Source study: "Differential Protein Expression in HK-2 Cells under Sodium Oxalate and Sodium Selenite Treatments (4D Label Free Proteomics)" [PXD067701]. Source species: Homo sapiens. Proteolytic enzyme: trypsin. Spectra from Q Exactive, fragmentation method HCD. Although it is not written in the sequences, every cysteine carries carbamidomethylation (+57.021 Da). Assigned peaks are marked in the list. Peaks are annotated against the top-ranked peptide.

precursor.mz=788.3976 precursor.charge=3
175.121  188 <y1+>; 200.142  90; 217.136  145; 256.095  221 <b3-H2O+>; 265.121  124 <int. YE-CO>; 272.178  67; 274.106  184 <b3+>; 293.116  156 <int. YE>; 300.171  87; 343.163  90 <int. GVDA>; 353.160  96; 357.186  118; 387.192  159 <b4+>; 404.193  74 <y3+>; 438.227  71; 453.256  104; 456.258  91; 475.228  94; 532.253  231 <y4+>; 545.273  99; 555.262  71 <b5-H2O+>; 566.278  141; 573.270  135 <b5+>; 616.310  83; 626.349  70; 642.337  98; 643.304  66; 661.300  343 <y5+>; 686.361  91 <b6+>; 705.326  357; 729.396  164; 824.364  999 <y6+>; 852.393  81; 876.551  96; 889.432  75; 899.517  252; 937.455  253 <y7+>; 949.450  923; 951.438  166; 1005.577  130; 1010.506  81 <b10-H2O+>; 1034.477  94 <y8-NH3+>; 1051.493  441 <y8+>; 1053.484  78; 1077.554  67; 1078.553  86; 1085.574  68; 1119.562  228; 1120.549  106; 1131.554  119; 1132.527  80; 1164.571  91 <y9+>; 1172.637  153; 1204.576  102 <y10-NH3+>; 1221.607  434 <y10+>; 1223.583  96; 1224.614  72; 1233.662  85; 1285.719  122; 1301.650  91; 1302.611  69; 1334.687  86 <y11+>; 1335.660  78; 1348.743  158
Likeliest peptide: GSELWLGVDALGLNIYEQNDR with an M+1 precursor (55%)